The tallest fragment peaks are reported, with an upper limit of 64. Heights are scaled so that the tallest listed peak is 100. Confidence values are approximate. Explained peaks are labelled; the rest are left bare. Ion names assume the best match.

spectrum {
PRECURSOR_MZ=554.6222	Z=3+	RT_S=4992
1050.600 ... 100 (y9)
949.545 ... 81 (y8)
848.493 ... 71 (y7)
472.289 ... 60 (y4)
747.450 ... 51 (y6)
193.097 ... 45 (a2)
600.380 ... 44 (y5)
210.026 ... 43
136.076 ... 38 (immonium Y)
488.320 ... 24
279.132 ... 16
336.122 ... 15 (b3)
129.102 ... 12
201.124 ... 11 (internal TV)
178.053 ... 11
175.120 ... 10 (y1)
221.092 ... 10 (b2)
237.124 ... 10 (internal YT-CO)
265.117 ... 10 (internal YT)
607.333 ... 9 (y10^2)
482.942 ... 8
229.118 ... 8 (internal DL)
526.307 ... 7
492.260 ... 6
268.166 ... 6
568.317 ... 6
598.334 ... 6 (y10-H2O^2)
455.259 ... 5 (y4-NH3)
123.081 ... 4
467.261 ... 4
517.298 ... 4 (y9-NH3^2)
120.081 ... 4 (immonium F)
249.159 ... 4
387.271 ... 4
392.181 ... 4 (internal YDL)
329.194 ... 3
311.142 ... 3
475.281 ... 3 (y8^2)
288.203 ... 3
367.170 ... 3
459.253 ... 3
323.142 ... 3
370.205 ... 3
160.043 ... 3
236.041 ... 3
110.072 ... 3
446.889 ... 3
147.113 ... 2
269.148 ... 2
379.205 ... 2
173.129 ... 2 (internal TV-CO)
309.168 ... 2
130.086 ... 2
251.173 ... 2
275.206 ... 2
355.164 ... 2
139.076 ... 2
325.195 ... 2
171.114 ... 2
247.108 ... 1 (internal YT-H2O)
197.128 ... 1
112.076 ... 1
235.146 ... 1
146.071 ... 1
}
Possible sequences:
1. GYDLYTTTFKPTVR, probability 99%
Mods: none; Monoisotopic mass: 1660.8461 Da; Error: -0.8 ppm; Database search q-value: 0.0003; Source protein: Serine aminopeptidase S33 domain-containing protein (CHLRE_17g718600v5, A0A2K3CQ50); Position in protein: 38-51; Species: Chlamydomonas reinhardtii; Precursor neutral mass: 1660.845 Da

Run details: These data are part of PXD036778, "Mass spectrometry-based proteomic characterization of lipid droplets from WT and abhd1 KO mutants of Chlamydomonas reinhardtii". The biological source of the sample is Chlamydomonas reinhardtii. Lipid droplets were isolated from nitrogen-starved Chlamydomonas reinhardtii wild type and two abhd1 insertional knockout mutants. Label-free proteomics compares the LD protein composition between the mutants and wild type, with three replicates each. Sample conditions: material: isolated lipid droplets; treatment: nitrogen starvation; genotype: wild type. Protein cleavage by trypsin. Mass spectrometer: Q Exactive HF.